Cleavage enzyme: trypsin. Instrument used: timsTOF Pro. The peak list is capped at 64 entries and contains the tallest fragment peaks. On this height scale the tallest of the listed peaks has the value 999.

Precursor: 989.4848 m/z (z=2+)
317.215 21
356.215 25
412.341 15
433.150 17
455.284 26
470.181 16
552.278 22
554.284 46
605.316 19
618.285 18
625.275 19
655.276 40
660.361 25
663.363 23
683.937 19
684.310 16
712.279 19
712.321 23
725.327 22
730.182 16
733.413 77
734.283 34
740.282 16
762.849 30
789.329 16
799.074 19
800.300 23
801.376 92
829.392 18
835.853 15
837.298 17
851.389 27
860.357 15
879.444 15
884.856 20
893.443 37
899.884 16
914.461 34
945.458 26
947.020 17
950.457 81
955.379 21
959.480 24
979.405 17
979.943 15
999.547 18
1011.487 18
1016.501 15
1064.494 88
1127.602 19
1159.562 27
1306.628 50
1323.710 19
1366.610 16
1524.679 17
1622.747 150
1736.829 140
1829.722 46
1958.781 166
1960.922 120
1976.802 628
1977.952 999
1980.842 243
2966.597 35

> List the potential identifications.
{"LELVGC[Carbamidomethyl]ELNGC[Carbamidomethyl]SESLGIK": "firm, 99%"}

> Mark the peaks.
y3 317.215 | b3 356.215 | b4 455.284 | y13-NH3^2 725.327 | y7 733.413 | b7 801.376 | y8 893.443 | b8 914.461 | y9 950.457 | b9-NH3 1011.487 | y10 1064.494 | y11-H2O 1159.562 | y12 1306.628 | y15 1622.747 | precursor 1977.952

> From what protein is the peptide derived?
Lactadherin-like isoform X2 (LOC113066877, A0A6P6MDJ7, Carassius auratus), residues 303 to 320.